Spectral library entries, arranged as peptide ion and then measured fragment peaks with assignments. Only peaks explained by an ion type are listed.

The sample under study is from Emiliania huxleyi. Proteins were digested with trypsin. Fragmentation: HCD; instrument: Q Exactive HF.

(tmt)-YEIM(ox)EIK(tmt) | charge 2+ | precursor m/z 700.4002
```text
- m/z = 136.076, ab = 0.036, ann = imm Y
- m/z = 230.170, ab = 1.000, ann = tag ion
- m/z = 365.239, ab = 0.250, ann = a1
- m/z = 376.276, ab = 0.378, ann = y1
- m/z = 393.234, ab = 0.285, ann = b1
- m/z = 489.360, ab = 0.286, ann = y2
- m/z = 494.281, ab = 0.177, ann = a2
- m/z = 522.276, ab = 0.531, ann = b2
- m/z = 600.392, ab = 0.071, ann = y3-H2O
- m/z = 607.366, ab = 0.211, ann = a3
- m/z = 618.403, ab = 0.091, ann = y3
- m/z = 635.360, ab = 0.189, ann = b3
- m/z = 668.400, ab = 0.659, ann = parent-CH4SO^2
- m/z = 718.397, ab = 0.102, ann = b4-CH4SO
- m/z = 814.524, ab = 0.078, ann = y5-CH4SO
- m/z = 847.440, ab = 0.134, ann = b5-CH4SO
- m/z = 943.567, ab = 0.065, ann = y6-CH4SO
- m/z = 960.524, ab = 0.057, ann = b6-CH4SO
```
Certainty: 99%